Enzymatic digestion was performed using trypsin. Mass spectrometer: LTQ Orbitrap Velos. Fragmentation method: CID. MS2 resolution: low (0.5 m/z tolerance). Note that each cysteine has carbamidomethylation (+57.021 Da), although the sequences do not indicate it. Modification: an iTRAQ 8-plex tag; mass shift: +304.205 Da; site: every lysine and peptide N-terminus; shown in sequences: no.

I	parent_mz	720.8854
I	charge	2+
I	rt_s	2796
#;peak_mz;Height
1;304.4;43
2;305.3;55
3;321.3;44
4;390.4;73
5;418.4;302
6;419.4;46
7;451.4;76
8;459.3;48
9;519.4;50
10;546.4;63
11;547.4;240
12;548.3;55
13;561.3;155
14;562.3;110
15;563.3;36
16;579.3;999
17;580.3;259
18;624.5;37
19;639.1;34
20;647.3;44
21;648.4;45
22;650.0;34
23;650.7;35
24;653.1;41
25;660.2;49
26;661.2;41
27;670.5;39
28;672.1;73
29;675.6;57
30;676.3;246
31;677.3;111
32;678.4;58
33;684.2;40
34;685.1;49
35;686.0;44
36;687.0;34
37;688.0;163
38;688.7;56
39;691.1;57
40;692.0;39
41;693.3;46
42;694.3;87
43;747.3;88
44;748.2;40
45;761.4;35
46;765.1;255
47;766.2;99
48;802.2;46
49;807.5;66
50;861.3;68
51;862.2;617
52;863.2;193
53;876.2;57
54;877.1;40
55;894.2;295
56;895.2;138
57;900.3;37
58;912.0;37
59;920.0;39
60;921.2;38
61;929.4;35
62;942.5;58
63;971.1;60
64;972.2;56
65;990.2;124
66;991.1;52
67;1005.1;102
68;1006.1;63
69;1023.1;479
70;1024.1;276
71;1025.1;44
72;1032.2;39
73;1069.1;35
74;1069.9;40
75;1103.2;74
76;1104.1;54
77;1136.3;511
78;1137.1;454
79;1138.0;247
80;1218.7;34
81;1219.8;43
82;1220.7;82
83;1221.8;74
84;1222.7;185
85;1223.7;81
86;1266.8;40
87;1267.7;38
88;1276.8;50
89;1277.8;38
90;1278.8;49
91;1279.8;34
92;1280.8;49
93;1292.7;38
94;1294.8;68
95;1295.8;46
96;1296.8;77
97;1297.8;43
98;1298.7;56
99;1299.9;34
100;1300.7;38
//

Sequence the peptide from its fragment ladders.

In neutral form, the 2+ precursor at m/z 720.8854 has a mass of 1439.756 Da.

Take water plus a proton (19.018) as the start and read the y series from the C-terminus:
y? 579.3: +560.3 = maybe K(+304.21) + Q; order not shown
y? 694.3: +115.0 = D
y? 765.1: +70.8 = A
y? 894.2: +129.1 = E
y? 1023.1: +128.9 = E
From the end of the y ladder to the whole peptide (MH+): 417.7 = L/I with the terminal +304.21

b-ion series, N-terminus onward, starting at 1.007 (a proton):
b1 418.4: +417.4 = L/I with the terminal +304.21
b2 547.4: +129.0 = E
b3 676.3: +128.9 = E
b4 747.3: +71.0 = A
b5 862.2: +114.9 = D
b6 990.2: +128.0 = Q
Last b -> MH+ - H2O (whole peptide): 432.6 = possibly K(+304.21)

Together the steps give LEEADQ{432.6}, with each open stretch written as its mass. L stands for leucine or isoleucine, which have the same mass.

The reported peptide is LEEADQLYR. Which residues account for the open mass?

Gap 432.6 -> LYR (432.249)
The whole peptide comes to 1439.756 Da, against 1439.756 measured.

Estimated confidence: 99%
Peaks accounted for:
418.4 → b1
419.4 → b1 isotope
519.4 → a2
547.4 → b2
548.3 → b2 isotope
579.3 → y4
580.3 → y4 isotope
648.4 → a3
676.3 → b3
677.3 → b3 isotope
694.3 → y5
747.3 → b4
765.1 → y6
766.2 → y6 isotope
862.2 → b5
863.2 → b5 isotope
894.2 → y7
895.2 → y7 isotope
990.2 → b6
991.1 → b6 isotope
1023.1 → y8
1024.1 → y8 isotope